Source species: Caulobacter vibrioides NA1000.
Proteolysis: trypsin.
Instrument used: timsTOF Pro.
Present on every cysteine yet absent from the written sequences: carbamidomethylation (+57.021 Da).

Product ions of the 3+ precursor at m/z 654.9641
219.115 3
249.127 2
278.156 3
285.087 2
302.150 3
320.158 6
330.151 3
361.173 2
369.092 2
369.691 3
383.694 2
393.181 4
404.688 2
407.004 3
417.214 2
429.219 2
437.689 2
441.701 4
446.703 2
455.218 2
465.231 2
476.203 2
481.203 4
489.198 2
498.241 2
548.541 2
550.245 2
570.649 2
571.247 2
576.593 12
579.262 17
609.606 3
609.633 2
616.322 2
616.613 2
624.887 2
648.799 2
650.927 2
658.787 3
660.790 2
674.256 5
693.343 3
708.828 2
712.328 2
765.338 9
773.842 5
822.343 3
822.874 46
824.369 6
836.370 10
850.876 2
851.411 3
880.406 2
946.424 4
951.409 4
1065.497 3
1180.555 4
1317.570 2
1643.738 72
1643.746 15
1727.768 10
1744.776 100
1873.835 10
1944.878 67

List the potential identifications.
#1 AFTPMVHDLDAWWDMK, 99%

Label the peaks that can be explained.
b2+: 219.12
y2+: 278.16
b3-H2O+: 302.15
b3+: 320.16
b7-H2O++: 383.69
y3+: 393.18
b4+: 417.21
int TPMV: 429.22
int PMVH: 465.23
y7++: 476.20
int HDLD: 481.20
y4+: 579.26
y10++: 658.79
int PMVHDL: 693.34
y5+: 765.34
y12++: 773.84
y6+: 836.37
y15++: 946.42
y7+: 951.41
b11-H2O+: 1180.56
y13+: 1643.74
y14-NH3+: 1727.77
y14+: 1744.78
y15-H2O+: 1873.84

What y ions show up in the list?
y2, y3, y4, y5, y6, y7, y10, y12, y13, y14 and y15.